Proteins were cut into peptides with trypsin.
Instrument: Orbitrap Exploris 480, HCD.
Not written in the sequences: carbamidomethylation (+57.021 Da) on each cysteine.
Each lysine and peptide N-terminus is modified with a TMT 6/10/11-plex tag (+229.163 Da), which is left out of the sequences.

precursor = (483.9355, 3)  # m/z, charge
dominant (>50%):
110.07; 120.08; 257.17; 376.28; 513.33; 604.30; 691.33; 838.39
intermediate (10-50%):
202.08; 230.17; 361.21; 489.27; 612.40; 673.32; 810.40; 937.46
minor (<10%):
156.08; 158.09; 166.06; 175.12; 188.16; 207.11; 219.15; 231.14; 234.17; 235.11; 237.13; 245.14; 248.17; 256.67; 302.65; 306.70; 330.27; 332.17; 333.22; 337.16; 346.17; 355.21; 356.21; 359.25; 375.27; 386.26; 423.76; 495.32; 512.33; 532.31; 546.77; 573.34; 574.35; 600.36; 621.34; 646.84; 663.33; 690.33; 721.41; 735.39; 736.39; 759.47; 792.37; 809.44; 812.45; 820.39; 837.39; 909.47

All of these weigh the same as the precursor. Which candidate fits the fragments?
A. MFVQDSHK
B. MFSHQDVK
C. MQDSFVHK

C = MQDSFVHK. Series b and y, matched ions: 6 for A, 2 for B and 13 for C.

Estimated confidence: 0.99
Fragment matches: 110.07 [Imm-H], 120.08 [Imm-F], 207.11 [int(SF-CO)], 230.17 [cleaved tag], 235.11 [int(SF)], 237.13 [int(VH)], 257.17 [y2++], 306.70 [y3++], 333.22 [a1], 359.25 [y1-NH3], 361.21 [b1], 376.28 [y1], 423.76 [y5++], 489.27 [b2], 495.32 [y2-H2O], 513.33 [y2], 604.30 [b3], 612.40 [y3], 663.33 [a4], 673.32 [b4-H2O], 691.33 [b4], 759.47 [y4], 810.40 [a5], 820.39 [b5-H2O], 838.39 [b5], 909.47 [a6], 937.46 [b6]